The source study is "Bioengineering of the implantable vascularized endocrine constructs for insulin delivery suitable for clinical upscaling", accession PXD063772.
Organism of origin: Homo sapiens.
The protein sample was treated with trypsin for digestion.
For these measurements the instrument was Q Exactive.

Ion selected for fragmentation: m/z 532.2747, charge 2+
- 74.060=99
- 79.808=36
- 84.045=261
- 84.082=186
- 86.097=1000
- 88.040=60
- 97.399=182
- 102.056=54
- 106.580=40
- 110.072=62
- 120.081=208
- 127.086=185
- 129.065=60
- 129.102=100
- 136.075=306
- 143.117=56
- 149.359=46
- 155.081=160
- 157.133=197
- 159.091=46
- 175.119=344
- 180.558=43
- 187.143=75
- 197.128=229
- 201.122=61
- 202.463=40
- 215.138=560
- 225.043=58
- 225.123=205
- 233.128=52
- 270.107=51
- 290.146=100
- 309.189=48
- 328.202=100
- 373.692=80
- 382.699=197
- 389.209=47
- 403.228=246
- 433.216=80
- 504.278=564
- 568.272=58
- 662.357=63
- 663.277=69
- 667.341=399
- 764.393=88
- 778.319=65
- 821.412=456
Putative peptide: ELGPYTLDR
Confidence in the match: 99%
Competing matches: -
Modifications: none
Formula: C47H74N12O16
Error: +0.3 ppm
Explained intensity: 69%
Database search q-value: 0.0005
Neutral mass: 1062.535 Da
Order not fixed by the main ion series: E1-L2
What each peak is: y_1 (175.119), y_2 (290.146), y_3 (403.228), y_4 (504.278), y_5 (667.341), y_6 (764.393), y_6^2 (382.699), y_7 (821.412), y_6-H2O^2 (373.692), b_2-H2O (225.123), a_1 (102.056), a_2 (215.138), internal-GP-CO (127.086), internal-GP (155.081), imm(T) (74.060), imm(E-H2O) (84.045), imm(L/I) (86.097), imm(D) (88.040), imm(Y) (136.075)